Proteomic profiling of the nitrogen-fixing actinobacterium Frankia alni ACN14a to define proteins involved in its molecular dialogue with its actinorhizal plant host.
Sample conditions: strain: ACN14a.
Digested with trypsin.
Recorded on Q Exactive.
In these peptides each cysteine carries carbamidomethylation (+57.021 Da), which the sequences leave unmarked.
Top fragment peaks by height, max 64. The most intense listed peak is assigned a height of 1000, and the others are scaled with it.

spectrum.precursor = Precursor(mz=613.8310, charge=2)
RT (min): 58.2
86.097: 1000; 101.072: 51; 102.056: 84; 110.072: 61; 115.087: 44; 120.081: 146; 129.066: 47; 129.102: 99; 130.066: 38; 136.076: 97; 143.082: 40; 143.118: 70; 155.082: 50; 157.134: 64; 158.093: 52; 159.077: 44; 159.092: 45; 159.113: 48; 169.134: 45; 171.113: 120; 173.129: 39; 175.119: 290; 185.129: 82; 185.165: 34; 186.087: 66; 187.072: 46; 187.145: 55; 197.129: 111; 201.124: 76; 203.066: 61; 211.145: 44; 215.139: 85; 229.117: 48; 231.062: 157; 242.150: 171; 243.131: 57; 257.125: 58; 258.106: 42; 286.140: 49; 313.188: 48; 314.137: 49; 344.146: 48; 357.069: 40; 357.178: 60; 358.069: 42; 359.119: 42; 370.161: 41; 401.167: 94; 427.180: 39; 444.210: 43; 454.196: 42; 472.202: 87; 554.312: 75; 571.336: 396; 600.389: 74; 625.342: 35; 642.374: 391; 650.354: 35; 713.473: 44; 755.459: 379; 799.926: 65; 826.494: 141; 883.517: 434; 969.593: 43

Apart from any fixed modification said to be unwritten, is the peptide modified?
No.

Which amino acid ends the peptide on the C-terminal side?
Residue: arginine (R).

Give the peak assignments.
imm L/I: 86.097
internal GA-CO: 101.072
internal GA: 129.066
internal LG-CO: 143.118
internal AL-CO: 157.134
y1-NH3: 158.093
imm W: 159.092
internal LG: 171.113
y1: 175.119
internal AL: 185.129
internal DL-CO: 201.124
a2: 203.066
internal PL: 211.145
internal DL: 229.117
b2: 231.062
internal LGA: 242.150
internal DLG: 286.140
internal GALA: 313.188
b3: 344.146
internal DLGA: 357.178
b4: 401.167
a5: 444.210
b5-H2O: 454.196
b5: 472.202
y4-NH3: 554.312
y4: 571.336
y5-NH3: 625.342
y5: 642.374
y6: 755.459
y7: 826.494
y8: 883.517

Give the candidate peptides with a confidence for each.
DDLGALAPLWR
Reliability: 0.99

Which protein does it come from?
Uncharacterized protein (FRAAL1867, Q0RPL4), residues 65 to 75.

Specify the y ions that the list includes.
y1, y4, y5, y6, y7 and y8.

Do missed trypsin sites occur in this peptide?
No missed cleavages.